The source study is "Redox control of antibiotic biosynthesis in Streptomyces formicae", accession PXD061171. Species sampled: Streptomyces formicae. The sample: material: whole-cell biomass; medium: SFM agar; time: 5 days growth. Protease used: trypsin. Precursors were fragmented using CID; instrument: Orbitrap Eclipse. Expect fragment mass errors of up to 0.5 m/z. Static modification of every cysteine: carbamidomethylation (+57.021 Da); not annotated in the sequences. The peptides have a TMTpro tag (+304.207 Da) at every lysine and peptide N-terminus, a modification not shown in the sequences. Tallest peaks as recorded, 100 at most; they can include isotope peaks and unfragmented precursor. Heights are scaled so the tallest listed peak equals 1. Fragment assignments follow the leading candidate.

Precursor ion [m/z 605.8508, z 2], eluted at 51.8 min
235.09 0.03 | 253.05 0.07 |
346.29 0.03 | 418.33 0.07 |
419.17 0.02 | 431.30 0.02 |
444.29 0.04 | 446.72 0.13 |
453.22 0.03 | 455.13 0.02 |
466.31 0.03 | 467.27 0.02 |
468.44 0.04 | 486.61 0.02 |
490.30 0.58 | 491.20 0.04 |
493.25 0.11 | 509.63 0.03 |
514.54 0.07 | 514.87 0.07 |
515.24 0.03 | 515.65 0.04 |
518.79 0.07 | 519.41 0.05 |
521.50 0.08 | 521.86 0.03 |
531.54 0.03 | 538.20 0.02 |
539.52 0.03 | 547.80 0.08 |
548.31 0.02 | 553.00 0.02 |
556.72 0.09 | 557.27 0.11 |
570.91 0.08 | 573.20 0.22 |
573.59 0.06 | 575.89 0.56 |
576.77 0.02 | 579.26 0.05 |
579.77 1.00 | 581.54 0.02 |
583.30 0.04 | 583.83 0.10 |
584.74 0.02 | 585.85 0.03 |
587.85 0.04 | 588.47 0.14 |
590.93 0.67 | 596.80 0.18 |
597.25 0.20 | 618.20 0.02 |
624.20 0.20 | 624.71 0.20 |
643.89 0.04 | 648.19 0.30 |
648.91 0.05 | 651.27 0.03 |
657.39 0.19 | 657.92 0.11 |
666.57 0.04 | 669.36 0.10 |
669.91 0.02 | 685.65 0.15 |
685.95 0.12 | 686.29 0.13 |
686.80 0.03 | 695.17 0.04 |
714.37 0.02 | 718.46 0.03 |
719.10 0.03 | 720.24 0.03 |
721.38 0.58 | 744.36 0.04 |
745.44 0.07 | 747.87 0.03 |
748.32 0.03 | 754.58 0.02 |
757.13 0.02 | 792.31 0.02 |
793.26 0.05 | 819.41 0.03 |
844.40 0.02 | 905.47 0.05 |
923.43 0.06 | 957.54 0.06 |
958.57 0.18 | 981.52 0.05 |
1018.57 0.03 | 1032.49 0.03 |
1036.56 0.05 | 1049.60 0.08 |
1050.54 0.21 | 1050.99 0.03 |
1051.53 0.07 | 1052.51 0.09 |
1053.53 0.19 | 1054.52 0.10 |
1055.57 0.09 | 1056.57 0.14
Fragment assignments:
| m/z | ion |
|---|---|
| 490.30 | y4+ |
| 491.20 | y4+ isotope |
| 493.25 | b2+ |
| 588.47 | b3-H2O+ |
| 596.80 | prec-H2O++ |
| 718.46 | y6+ |
| 721.38 | b4+ |
| 819.41 | y7+ |
| 905.47 | b6-H2O+ |
| 923.43 | b6+ |
| 1018.57 | b7-H2O+ |
| 1036.56 | b7+ |
Call: STLDTTIR (95%)
Formula: C45[13C]7H92N12[15N]2O18; Monoisotopic mass: 1209.6890 Da; Precursor mass error: -1.6 ppm; Matched intensity: 19%; Cleavages seen: 5 of 7; Precursor neutral mass: 1209.687 Da; Cleavage: one end was not made by the enzyme; Stretches of unproven order: L3-D4